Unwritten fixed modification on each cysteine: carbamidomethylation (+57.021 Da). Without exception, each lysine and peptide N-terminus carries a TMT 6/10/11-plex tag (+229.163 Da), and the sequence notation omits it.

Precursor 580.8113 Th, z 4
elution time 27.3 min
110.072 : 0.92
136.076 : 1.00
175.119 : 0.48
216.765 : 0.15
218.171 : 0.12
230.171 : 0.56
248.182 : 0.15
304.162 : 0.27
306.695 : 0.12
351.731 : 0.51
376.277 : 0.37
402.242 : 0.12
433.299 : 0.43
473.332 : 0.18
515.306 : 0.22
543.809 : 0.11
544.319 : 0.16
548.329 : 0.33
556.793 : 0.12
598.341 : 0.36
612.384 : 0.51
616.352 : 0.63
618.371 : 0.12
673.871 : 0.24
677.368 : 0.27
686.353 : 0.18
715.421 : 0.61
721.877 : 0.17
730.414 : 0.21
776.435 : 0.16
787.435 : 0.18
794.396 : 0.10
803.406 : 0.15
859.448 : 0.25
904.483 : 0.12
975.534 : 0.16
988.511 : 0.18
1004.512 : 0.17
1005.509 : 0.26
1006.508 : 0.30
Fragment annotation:
Imm-H	110.07
Imm-Y	136.08
whole tag	230.17
y1	376.28
y2	433.30
b3	515.31
y3	548.33
y8++	556.79
b4-H2O	598.34
b4	616.35
y4	677.37
y11++	686.35
b5	715.42
y12++	721.88
y5	776.44
y13-H2O++	794.40
y13++	803.41
y7	975.53
Top hit: EGVTVYATGTHAQVEDGK
Est. probability: 99%
Modifications: only the fixed ones
Molecular formula: C95[13C]8H164N24[15N]2O34
Calculated mass: 2319.2112 Da
Bonds covered: 12 of 17
Source protein: Pyrroline-5-carboxylate reductase (Pycr1, A0ABK0LMJ1)
Residues: 204-221
Observed mass: 2319.216 Da

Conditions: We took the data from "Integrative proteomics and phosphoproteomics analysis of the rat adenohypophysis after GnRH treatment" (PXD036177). Taxonomy: Rattus norvegicus. The sample: material: adenohypophysis; multiplexed conditions: negative control and GnRH (gonadorelin) treated. Proteolytic enzyme: trypsin. The instrument in this experiment was Q Exactive HF; ions were fragmented by HCD.